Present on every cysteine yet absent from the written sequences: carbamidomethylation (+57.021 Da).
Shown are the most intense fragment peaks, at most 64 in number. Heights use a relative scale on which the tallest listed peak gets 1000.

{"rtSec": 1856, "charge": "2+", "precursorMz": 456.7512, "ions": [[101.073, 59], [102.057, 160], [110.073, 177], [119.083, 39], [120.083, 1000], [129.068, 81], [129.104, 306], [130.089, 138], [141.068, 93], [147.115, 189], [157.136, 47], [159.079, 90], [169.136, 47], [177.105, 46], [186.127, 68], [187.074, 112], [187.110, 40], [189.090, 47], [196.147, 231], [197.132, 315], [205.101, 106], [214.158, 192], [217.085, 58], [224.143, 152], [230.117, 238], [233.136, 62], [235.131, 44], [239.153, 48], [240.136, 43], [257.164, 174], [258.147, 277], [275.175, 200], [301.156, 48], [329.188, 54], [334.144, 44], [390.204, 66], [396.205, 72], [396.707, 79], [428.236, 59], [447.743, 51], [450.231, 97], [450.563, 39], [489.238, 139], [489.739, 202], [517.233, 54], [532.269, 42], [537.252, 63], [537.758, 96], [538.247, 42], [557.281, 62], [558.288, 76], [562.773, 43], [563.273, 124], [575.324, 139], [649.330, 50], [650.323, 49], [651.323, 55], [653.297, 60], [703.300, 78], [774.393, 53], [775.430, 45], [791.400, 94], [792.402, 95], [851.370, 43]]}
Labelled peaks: 110.073 immonium H, 130.089 y1-NH3, 147.115 y1, 447.743 prec-H2O 2+, 653.297 b6, 775.430 y7
Putative peptide: HSDLEALK
Probability: 90%
Alternatives: none
Calculated mass: 911.4712 Da | Cleavages seen: 3 of 7 | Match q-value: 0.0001 | Neutral mass: 911.488 Da

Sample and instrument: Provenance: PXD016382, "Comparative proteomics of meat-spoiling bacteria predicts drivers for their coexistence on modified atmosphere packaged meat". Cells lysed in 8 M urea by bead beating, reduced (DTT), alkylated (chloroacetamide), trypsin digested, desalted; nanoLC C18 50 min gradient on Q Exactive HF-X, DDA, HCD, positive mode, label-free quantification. The sample: material: bacterial cells; medium: meat simulation medium; time: exponential growth phase. Cleavage enzyme: trypsin. MS instrument: Q Exactive HF-X | fragmentation: HCD.